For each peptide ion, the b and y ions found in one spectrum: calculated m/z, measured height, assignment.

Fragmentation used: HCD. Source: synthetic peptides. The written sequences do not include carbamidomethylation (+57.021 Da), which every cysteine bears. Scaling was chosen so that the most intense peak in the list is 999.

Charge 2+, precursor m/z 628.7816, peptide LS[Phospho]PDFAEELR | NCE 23
'175.1190','80' y(1)|'281.0897','769' b(2)|'288.2030','140' y(2)|'417.2456','80' y(3)|'488.7404','989' y(8)++|
'493.1694','60' b(4)|'546.2882','160' y(4)|'572.2396','90' y(9)++|'617.3253','330' y(5)|'640.2378','40' b(5)|
'764.3937','250' y(6)|'879.4207','60' y(7)|'976.4734','999' y(8)

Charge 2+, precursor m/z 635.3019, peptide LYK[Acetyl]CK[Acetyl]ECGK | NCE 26
'147.1128','30' y(1)|'204.1343','120' y(2)|'277.1547','210' b(2)|'364.1649','200' y(3)|'447.2602','340' b(3)|
'493.2075','160' y(4)|'497.2282','999' y(7)++|'578.7599','749' y(8)++|'607.2908','30' b(4)|'663.3130','230' y(5)|
'777.3964','40' b(5)|'823.3437','929' y(6)|'906.4390','50' b(6)|'993.4492','989' y(7)|'1066.4696','30' b(7)|
'1123.4911','10' b(8)|'1156.5126','120' y(8)

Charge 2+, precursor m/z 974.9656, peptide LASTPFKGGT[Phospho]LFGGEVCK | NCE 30
'147.1128','140' y(1)|'185.1284','300' b(2)|'272.1605','120' b(3)|'307.1435','999' y(2)|'406.2119','420' y(3)|
'535.2545','80' y(4)|'592.2759','230' y(5)|'617.3293','90' b(6)|'649.2974','529' y(6)|'666.8045','80' y(12)++|
'745.4243','180' b(7)|'788.8651','819' y(14)++|'796.3658','400' y(7)|'802.4457','70' b(8)|'839.3890','250' y(15)++|
'859.4672','120' b(9)|'882.9050','260' y(16)++|'909.4499','490' y(8)|'918.4235','100' y(17)++|'1204.5068','390' y(11)|
'1332.6018','150' y(12)|'1576.7229','190' y(14)

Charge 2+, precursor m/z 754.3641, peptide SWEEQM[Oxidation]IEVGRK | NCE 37
'147.1128','30' y(1)|'274.1186','999' b(2)|'303.2139','40' y(2)|'360.2354','390' y(3)|'403.1612','190' b(3)|
'459.3038','470' y(4)|'532.2038','80' b(4)|'588.3464','430' y(5)|'617.8085','20' y(10)++|'660.2624','20' b(5)|
'701.4304','370' y(6)|'807.2978','20' b(6)|'848.4658','150' y(7)|'976.5244','120' y(8)|'1105.5670','140' y(9)|
'1234.6096','100' y(10)

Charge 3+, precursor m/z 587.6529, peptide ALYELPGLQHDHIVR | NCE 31
'175.1190','50' y(1)|'185.1284','90' b(2)|'274.1874','20' y(2)|'348.1918','40' b(3)|'387.2714','10' y(3)|
'477.2344','50' b(4)|'509.2831','30' y(8)++|'524.3303','100' y(4)|'537.7938','70' y(9)++|'586.3202','999' y(10)++|
'639.3573','40' y(5)|'642.8622','220' y(11)++|'707.3835','70' y(12)++|'776.4162','80' y(6)|'788.9152','150' y(13)++|
'904.4748','50' y(7)|'1074.5803','30' y(9)|'1171.6331','110' y(10)

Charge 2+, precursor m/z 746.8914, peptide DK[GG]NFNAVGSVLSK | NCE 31
'147.1128','180' y(1)|'234.1448','599' y(2)|'347.2289','450' y(3)|'358.1721','410' b(2)|'446.2973','180' y(4)|
'472.2150','310' b(3)|'533.3293','130' y(5)|'590.3508','999' y(6)|'619.2834','160' b(4)|'630.3226','20' b(11)++|
'689.4192','559' y(7)|'733.3264','70' b(5)|'760.4564','519' y(8)|'804.3635','100' b(6)|'874.4993','779' y(9)|
'903.4319','130' b(7)|'960.4534','30' b(8)|'1021.5677','639' y(10)|'1047.4854','40' b(9)|'1135.6106','909' y(11)|
'1146.5538','90' b(10)|'1259.6378','30' b(11)

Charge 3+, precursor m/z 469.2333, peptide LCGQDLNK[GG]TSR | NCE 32
'175.1190','170' y(1)|'262.1510','320' y(2)|'274.1220','340' b(2)|'303.1719','70' y(4)++|'331.1435','30' b(3)|
'360.1934','80' y(5)++|'363.1987','999' y(3)|'416.7354','60' y(6)++|'459.2020','80' b(4)|'474.2489','40' y(7)++|
'538.2782','70' y(8)++|'566.7889','100' y(9)++|'574.2290','300' b(5)|'605.3365','609' y(4)|'646.8042','140' y(10)++|
'687.3130','20' b(6)|'719.3795','899' y(5)|'832.4636','330' y(6)|'947.4905','609' y(7)|'1075.5491','80' y(8)|
'1132.5706','70' y(9)

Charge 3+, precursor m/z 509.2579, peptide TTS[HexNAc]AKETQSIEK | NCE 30
'147.1128','90' y(1)|'203.1026','90' b(2)|'276.1554','100' y(2)|'389.2395','10' y(3)|'476.2715','30' y(4)|
'481.7613','40' y(8)++|'517.2798','40' y(9)++|'604.3301','10' y(5)|'662.3356','999' y(10)++|'705.3777','70' y(6)|
'834.4203','140' y(7)|'962.5153','90' y(8)|'1033.5524','50' y(9)

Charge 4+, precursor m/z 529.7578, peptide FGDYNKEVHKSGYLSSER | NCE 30
'175.1190','90' y(1)|'196.1004','10' y(3)++|'205.0972','120' b(2)|'239.6164','40' y(4)++|'304.1616','50' y(2)|
'320.1241','90' b(3)|'391.1936','300' y(3)|'421.5544','20' y(11)+++|'478.2256','999' y(4)|'513.7643','90' y(9)++|
'545.2812','50' y(14)+++|'582.2938','170' y(10)++|'591.3097','210' y(5)|'599.6357','140' y(15)+++|'631.8280','70' y(11)++|
'637.9780','200' y(16)+++|'656.9852','519' y(17)+++|'681.8255','40' b(12)++|'696.3493','150' y(12)++|'725.3253','30' b(6)|
'763.3572','140' b(13)++|'811.3945','80' y(7)|'817.4183','100' y(14)++|'819.8992','40' b(14)++|'854.3679','40' b(7)|
'898.4265','140' y(8)|'898.9500','30' y(15)++|'1026.5215','40' y(9)

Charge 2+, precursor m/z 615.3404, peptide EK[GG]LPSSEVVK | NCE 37
'147.1128','160' y(1)|'246.1812','150' y(2)|'345.2496','110' y(3)|'372.1878','160' b(2)|'373.2082','30' y(7)++|
'474.2922','40' y(4)|'485.2718','190' b(3)|'561.3243','90' y(5)|'648.3563','110' y(6)|'745.4091','999' y(7)|
'858.4931','270' y(8)|'885.4312','20' b(7)

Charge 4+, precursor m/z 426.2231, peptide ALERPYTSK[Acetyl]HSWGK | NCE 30
'147.1128','180' y(1)|'185.1284','150' b(2)|'204.1343','220' y(2)|'307.6559','190' y(5)++|'390.2136','140' y(3)|
'392.7086','70' y(6)++|'411.5401','30' y(10)+++|'436.2247','80' y(7)++|'463.5739','130' y(11)+++|'477.2456','330' y(4)|
'486.7485','50' y(8)++|'500.2528','30' b(12)+++|'506.5880','999' y(12)+++|'544.2827','500' y(13)+++|'614.3045','280' y(5)|
'616.8066','70' y(10)++|'694.8571','40' y(11)++|'759.3784','50' y(12)++|'784.4100','60' y(6)|'871.4421','90' y(7)|
'972.4897','30' y(8)

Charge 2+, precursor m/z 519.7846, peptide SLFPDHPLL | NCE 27
'132.1019','30' y(1)|'201.1234','519' b(2)|'245.1860','10' y(2)|'342.2387','90' y(3)|'346.1923','80' y(6)++|
'348.1918','110' b(3)|'419.7265','490' y(7)++|'479.2976','60' y(4)|'560.2715','60' b(5)|'594.3246','40' y(5)|
'691.3774','999' y(6)|'838.4457','689' y(7)|'907.4672','10' b(8)

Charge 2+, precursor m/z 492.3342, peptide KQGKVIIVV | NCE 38
'118.0863','342' y(1)|'217.1547','752' y(2)|'257.1608','110' b(2)|'271.1765','55' b(5)++|'314.1823','192' b(3)|
'327.7185','260' b(6)++|'384.2605','164' b(7)++|'442.2773','397' b(4)|'541.3456','507' b(5)|'654.4297','999' b(6)|
'767.5138','547' b(7)|'866.5822','82' b(8)